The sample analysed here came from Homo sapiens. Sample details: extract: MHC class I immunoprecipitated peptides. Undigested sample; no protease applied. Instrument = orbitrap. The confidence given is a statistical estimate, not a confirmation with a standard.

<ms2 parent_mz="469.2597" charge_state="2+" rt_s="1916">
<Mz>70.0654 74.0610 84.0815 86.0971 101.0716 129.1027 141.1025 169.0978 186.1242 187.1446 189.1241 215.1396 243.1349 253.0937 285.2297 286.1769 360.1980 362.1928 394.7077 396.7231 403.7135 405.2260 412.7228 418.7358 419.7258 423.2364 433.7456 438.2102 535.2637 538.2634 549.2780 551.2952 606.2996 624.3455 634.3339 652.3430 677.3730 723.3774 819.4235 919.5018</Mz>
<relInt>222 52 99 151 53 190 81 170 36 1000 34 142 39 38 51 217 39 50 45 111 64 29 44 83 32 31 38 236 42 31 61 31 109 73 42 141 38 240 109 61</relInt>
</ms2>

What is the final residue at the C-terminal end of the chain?
V (valine).

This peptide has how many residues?
A total of 9 residues.

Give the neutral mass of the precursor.
Take the m/z, subtract 1.00728, multiply what remains by 2, and you get 936.505 Da.

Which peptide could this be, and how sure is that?
TLGKDHPAV, confident

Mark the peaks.
m/z 70.0654: imm P
m/z 74.0610: a_1
m/z 84.0815: imm K-NH3
m/z 86.0971: imm L/I
m/z 141.1025: PA-CO internal
m/z 169.0978: PA internal
m/z 186.1242: GK internal
m/z 187.1446: a_2
m/z 189.1241: y_2
m/z 215.1396: b_2
m/z 253.0937: DH internal
m/z 286.1769: y_3
m/z 362.1928: y_7^2
m/z 405.2260: y_4-H2O
m/z 418.7358: y_8^2
m/z 423.2364: y_4
m/z 438.2102: GKDH internal
m/z 538.2634: y_5
m/z 624.3455: a_6
m/z 634.3339: b_6-H2O
m/z 652.3430: b_6
m/z 723.3774: y_7

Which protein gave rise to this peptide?
Kinesin light chain 1 (KLC1, Q07866), residues 288 to 296; it is shared, with other genes numbering 1.

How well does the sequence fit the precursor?
The theoretical value, m/z 469.2587, yields a relative error of +2.1 ppm.

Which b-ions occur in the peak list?
b2 and b6.